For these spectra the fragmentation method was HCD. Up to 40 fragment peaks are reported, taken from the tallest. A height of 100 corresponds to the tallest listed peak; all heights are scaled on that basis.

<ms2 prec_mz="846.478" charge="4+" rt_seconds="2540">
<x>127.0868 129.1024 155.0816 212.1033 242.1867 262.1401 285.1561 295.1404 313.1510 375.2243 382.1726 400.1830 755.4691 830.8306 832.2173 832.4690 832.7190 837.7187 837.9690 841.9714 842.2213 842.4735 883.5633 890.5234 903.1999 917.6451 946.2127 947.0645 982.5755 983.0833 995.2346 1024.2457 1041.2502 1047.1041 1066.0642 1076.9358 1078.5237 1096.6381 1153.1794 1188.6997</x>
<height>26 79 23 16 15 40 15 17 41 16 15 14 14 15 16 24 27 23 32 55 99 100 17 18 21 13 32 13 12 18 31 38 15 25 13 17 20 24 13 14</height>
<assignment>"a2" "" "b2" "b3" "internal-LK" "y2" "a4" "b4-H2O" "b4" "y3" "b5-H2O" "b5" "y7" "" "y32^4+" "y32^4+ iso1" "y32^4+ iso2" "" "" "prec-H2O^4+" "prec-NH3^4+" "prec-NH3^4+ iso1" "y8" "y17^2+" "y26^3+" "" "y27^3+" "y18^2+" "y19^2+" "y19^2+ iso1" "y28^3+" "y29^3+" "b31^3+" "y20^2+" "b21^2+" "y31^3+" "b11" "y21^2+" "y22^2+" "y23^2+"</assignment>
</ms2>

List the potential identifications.
GPGTSFEFALAIVEALNGKEVAAQVKAPLVLKD
P(correct): 99%